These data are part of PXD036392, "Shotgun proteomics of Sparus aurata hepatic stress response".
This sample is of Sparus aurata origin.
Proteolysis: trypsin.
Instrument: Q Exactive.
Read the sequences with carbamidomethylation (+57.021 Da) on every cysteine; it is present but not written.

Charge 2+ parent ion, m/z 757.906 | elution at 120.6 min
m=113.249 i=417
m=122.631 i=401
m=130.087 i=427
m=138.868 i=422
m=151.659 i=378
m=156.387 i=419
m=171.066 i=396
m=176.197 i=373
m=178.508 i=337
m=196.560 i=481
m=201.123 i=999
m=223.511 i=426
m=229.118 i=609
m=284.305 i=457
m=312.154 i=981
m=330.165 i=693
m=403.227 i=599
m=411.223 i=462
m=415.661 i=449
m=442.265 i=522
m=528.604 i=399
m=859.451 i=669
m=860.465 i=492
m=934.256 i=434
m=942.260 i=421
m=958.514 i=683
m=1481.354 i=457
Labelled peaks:
403.227  y4
859.451  y8
958.514  y9 +V
229.118  b2 +DL
330.165  b3 +T
130.087  y1-NH3
312.154  b3-H2O
411.223  b4-H2O
201.123  a2
442.265  int. LTVQ
Candidate sequences:
  DLTVQVLEDVNAAK: 0.90
Mods: none
Molecular formula: C65H111N17O24
Theoretical neutral mass: 1513.7988 Da
Cleavages seen: 5 of 13
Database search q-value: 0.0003
Protein: Transmembrane protein 176 (tmem176, A0A671UYY4)
Precursor neutral mass: 1513.797 Da
Stretches of unproven order: D1-L2, V4-Q5, L7-V10, N11-K14